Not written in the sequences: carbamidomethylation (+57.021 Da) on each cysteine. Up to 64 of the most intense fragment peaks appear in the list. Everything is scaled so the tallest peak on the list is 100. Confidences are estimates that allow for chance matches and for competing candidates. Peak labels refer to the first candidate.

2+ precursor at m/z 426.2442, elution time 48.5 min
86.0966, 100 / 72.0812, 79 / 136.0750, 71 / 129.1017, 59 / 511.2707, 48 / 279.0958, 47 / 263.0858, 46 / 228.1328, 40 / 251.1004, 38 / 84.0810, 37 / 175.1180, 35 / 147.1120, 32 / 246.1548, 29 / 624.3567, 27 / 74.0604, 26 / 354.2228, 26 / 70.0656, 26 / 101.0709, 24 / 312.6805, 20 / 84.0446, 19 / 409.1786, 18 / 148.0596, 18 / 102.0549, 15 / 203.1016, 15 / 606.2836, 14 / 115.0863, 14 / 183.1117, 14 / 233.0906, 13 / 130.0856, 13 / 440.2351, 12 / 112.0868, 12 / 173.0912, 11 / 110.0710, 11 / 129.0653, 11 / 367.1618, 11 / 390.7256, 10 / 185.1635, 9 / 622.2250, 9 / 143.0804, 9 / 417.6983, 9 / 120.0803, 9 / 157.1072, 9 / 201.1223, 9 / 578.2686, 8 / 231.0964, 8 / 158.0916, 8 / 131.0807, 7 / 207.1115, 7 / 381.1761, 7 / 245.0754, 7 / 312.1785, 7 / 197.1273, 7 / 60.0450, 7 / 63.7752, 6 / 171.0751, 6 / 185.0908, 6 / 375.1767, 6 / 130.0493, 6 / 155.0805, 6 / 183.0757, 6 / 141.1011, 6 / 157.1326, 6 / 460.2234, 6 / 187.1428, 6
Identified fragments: {"y1": 175.12, "y2": 312.18, "y3": 440.24, "y4": 511.27, "y5": 624.36, "y5(2+)": 312.68, "y7(2+)": 390.73, "b2": 129.07, "b3": 228.13, "y1-18": 157.11, "y1-17": 158.09, "a2": 101.07, "imm(V)": 72.08, "imm(Q-17)": 84.04, "imm(L/I)": 86.10, "imm(H)": 110.07, "imm(R-17)": 112.09}
Assignment: AGVIAQHR
How sure: 0.99
Not ruled out: -
Chemical formula: C36H62N14O10; Mass error: -4.1 ppm; Matched intensity: 38%; Cleavages seen: 7 of 7; Measured neutral mass: 850.474 Da; Order taken from the database: none

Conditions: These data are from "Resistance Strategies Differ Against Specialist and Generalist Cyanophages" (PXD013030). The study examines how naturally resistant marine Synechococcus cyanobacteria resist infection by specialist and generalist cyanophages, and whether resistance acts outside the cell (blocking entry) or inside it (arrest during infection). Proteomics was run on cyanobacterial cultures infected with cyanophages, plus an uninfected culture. Conditions of this sample: organism: Synechococcus; treatment: cyanophage infection. Digestion enzyme: trypsin. Fragmentation by HCD; spectra measured on Q Exactive.